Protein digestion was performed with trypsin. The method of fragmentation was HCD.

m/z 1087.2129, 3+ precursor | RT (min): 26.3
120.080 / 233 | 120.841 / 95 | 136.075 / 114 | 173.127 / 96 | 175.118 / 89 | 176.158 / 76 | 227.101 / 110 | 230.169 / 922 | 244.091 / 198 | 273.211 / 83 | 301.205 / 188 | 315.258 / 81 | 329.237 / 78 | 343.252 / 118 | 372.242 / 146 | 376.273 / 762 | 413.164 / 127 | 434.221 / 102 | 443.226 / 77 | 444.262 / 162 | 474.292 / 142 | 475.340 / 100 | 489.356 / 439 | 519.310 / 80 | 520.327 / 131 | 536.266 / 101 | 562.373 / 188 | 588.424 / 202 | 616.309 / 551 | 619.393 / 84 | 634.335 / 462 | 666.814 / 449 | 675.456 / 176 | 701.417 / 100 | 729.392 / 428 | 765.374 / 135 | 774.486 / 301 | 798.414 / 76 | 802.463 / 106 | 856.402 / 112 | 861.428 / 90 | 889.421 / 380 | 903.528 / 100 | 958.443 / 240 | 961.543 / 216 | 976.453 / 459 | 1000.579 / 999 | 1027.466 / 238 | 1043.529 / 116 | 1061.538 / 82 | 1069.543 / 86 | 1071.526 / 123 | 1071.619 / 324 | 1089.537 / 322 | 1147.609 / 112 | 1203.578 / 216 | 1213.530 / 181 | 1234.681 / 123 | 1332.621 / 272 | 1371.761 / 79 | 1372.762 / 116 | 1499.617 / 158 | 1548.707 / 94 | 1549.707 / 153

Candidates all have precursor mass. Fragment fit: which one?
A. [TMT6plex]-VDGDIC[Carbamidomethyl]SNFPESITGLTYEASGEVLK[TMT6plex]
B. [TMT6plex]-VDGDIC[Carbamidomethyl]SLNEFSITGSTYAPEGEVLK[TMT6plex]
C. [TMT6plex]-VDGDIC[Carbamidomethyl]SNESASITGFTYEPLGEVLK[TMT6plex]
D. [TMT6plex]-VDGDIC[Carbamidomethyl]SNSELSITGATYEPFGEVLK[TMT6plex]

B.

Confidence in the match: high
Peak identities: imm(F) at 120.080; imm(Y) at 136.075; internal-PE at 227.101; tag ion at 230.169; internal-NE at 244.091; b1 at 329.237; y1 at 376.273; internal-PEGE at 413.164; b2 at 444.262; y2 at 489.356; y3 at 588.424; b4 at 616.309; b5 at 729.392; y5 at 774.486; a6 at 861.428; b6 at 889.421; y6 at 903.528; b7-H2O at 958.443; b7 at 976.453; y7 at 1000.579; a8 at 1061.538; b8-H2O at 1071.526; y8 at 1071.619; b8 at 1089.537; b9 at 1203.578; y9 at 1234.681; b10 at 1332.621; b12-H2O at 1548.707; b12-H2O iso1 at 1549.707